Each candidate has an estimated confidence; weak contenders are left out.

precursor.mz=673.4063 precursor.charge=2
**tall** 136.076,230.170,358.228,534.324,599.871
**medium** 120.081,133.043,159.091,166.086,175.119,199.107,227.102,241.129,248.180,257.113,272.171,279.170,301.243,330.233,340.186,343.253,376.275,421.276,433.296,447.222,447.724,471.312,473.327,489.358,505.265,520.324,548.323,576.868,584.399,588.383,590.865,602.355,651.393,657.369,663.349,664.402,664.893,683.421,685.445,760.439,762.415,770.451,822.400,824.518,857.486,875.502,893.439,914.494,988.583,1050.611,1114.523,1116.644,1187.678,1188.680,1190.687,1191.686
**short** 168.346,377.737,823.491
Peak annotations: 166.086 y1; 279.170 y2; 505.265 y4; 762.415 y6; 875.502 y7; 988.583 y8; 358.228 b1; 471.312 b2; 584.399 b3; 685.445 b4; 421.276 b5(2+); 534.324 b7(2+); 590.865 b8(2+); 857.486 y7-H2O; 824.518 b5-NH3; 1050.611 b7-NH3; 330.233 a1; 664.402 precursor-H2O(2+); 664.893 precursor-NH3(2+); 340.186 internal-PEL; 120.081 imm F; 230.170 tag ion
Proposed sequence: (+229.16)-QLLTRPELF, probability 99%
Elemental formula: C60[13C]4H105N14[15N]O16
Theoretical neutral mass: 1344.7968 Da
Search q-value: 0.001
Taxon: Oceanidesulfovibrio marinus
Neutral mass: 1344.798 Da
Specificity: one end was not made by the enzyme

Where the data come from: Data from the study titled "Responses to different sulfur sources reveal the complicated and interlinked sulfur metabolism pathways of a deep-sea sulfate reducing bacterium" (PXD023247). The sample material stems from Oceanidesulfovibrio marinus. The sample: run type: fraction series; strain: CS1; material: cells. The protein sample was treated with trypsin for digestion. The instrument was Q Exactive Plus, and the fragmentation method was HCD.